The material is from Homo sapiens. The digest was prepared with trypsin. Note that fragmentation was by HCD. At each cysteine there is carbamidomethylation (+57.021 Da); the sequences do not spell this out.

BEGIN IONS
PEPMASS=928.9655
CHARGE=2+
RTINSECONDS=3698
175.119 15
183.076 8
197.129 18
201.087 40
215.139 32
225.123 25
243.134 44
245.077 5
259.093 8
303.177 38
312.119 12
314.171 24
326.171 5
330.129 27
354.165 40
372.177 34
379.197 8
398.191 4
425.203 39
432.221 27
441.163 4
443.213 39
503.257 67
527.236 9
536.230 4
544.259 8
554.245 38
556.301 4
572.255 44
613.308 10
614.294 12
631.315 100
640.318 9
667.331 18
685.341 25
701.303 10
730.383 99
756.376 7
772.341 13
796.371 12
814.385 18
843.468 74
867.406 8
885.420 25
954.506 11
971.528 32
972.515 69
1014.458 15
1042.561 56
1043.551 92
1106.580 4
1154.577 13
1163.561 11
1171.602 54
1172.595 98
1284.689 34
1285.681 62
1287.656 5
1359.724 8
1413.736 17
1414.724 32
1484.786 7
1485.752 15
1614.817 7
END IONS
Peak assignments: 175.119 y1; 303.177 y2; 432.221 y3; 503.257 y4; 631.315 y5; 730.383 y6; 843.468 y7; 972.515 y8; 1043.551 y9; 1172.595 y10; 1285.681 y11; 1414.724 y12; 1485.752 y13; 243.134 b2; 372.177 b3; 443.213 b4; 572.255 b5; 685.341 b6; 814.385 b7; 885.420 b8; 1014.458 b9; 613.308 y5-H2O; 614.294 y5-NH3; 954.506 y8-H2O; 1154.577 y10-H2O; 225.123 b2-H2O; 354.165 b3-H2O; 425.203 b4-H2O; 554.245 b5-H2O; 667.331 b6-H2O; 796.371 b7-H2O; 867.406 b8-H2O; 215.139 a2; 544.259 a5; 183.076 internal-EA-H2O; 201.087 internal-EA; 312.119 internal-EAE-H2O; 314.171 internal-LEA; 330.129 internal-EAE
Best hit: ELEAELEAQ[+0.9840]LVQAEQR 99%
Chemical formula: C78H129N21O31
Precursor error: +0.1 ppm
Share of listed intensity explained: 80%
Bonds covered: 14 of 15
Protein's organism: Homo sapiens
Neutral mass: 1855.916 Da
Residues the ladder does not order: E1-L2